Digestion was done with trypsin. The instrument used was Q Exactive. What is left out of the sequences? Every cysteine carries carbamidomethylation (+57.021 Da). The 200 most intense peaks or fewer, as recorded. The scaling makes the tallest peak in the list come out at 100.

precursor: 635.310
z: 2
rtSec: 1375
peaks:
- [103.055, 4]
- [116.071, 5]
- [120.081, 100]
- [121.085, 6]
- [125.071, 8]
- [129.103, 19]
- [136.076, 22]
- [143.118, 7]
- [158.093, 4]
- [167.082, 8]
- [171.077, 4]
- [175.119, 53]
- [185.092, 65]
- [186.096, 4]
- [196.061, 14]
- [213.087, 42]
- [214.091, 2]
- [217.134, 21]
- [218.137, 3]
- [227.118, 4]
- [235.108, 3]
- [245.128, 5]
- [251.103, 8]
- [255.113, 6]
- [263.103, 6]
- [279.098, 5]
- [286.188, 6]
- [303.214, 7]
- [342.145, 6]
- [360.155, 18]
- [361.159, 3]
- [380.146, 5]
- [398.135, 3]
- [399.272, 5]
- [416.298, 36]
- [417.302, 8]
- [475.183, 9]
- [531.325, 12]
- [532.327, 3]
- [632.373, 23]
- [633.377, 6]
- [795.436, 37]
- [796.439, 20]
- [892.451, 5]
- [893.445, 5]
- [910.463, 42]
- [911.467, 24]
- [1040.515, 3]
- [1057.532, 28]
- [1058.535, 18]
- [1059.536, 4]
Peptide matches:
1. DPFDYTDLKR - 99%
Formula: C57H84N14O19
Bond coverage: 8 of 9
Residues the ladder does not order: D1-P2
Peaks accounted for:
120.081	imm(F)
121.085	imm(F) iso1
136.076	imm(Y)
158.093	y1-17
175.119	y1
185.092	a2
186.096	a2 iso1
213.087	b2
214.091	b2 iso1
217.134	int. PF-28
218.137	int. PF-28 iso1
235.108	int. FD-28
245.128	int. PF
251.103	int. DY-28
263.103	int. FD
279.098	int. DY
286.188	y2-17
303.214	y2
342.145	b3-18
360.155	b3
361.159	b3 iso1
380.146	int. DYT
399.272	y3-17
416.298	y3
417.302	y3 iso1
475.183	b4
531.325	y4
532.327	y4 iso1
632.373	y5
633.377	y5 iso1
795.436	y6
796.439	y6 iso1
892.451	y7-18
893.445	y7-17
910.463	y7
911.467	y7 iso1
1040.515	y8-17
1057.532	y8
1058.535	y8 iso1
1059.536	y8 iso2